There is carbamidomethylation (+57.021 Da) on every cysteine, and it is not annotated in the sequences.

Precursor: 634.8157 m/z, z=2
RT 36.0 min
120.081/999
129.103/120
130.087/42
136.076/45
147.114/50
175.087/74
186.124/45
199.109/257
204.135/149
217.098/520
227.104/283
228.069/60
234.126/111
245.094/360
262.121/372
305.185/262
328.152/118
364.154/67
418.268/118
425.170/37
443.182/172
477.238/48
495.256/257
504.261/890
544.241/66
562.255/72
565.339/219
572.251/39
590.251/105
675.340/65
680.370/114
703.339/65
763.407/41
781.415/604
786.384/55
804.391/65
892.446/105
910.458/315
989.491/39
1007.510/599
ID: FNPETDFLTGK
Estimated probability: 99%
Modified residues: none
Chemical formula: C58H85N13O19
Mass error: +6.6 ppm
Matched intensity: 86%
Cleavages seen: 9 of 10
Protein match: Aconitate hydratase, mitochondrial (Aco2, Q99KI0)
Location: 507-517
Species: Mus musculus
Neutral mass: 1267.617 Da
Order not fixed by the main ion series: F1-N2
Ion assignments:
- immonium F, 120.081
- y1-H2O, 129.103
- y1-NH3, 130.087
- y1, 147.114
- y2-H2O, 186.124
- internal PE-CO, 199.109
- y2, 204.135
- internal PE, 227.104
- a2, 234.126
- b2-NH3, 245.094
- b2, 262.121
- y3, 305.185
- internal PET, 328.152
- internal TDF, 364.154
- y4, 418.268
- internal PETD, 443.182
- internal TDFL, 477.238
- y9-H2O²⁺, 495.256
- y9²⁺, 504.261
- y5, 565.339
- internal PETDF, 590.251
- y6, 680.370
- internal PETDFL, 703.339
- y7-H2O, 763.407
- y7, 781.415
- y8-H2O, 892.446
- y8, 910.458
- y9-H2O, 989.491
- y9, 1007.510

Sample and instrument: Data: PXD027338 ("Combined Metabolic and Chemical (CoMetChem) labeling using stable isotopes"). Taxon: Mus musculus. Recorded for this sample: strain: RAW 264.7; material: histones from macrophage cell nuclei; extract: acid extraction, chemical acetylation with 13C4,D6-acetic anhydride, tryptic digest; method: nano-LC-MS/MS, Orbitrap, DDA with inclusion list. enzyme=trypsin. The experiment used HCD for fragmentation.